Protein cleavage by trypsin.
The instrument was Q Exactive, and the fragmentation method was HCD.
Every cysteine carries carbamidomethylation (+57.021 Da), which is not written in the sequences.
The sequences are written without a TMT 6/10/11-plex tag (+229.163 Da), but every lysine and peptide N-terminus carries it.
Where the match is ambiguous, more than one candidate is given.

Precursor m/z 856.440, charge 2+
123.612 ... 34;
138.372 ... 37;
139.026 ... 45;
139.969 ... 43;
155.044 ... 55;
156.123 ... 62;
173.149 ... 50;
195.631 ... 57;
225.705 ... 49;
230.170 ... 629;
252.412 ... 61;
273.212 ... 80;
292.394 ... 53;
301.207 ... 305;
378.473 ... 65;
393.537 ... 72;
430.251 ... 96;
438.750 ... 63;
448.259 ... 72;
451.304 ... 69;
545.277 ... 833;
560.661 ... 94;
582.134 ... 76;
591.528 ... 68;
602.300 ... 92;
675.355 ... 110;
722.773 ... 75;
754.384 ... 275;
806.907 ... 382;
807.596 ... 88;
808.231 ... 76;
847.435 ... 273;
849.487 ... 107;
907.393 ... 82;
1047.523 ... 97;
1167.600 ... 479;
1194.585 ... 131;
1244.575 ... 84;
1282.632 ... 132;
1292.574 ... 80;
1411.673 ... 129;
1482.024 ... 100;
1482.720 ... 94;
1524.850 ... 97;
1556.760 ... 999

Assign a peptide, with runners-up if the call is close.
  AEDGSSSKEGTSV	near certain

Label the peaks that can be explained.
849.49 → y6
1167.60 → y10
1282.63 → y11 +D
1411.67 → y12 +E
301.21 → b1 +A
430.25 → b2 +E
545.28 → b3 +D
602.30 → b4 +G
675.36 → b9²⁺
754.38 → b11²⁺ +GT
273.21 → a1
847.44 → precursor-H2O²⁺
230.17 → cleaved tag

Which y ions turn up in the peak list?
y6, y10, y11 and y12.

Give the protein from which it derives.
Ribosome-binding protein 1 (RRBP1, Q9P2E9), residues 1398 to 1410.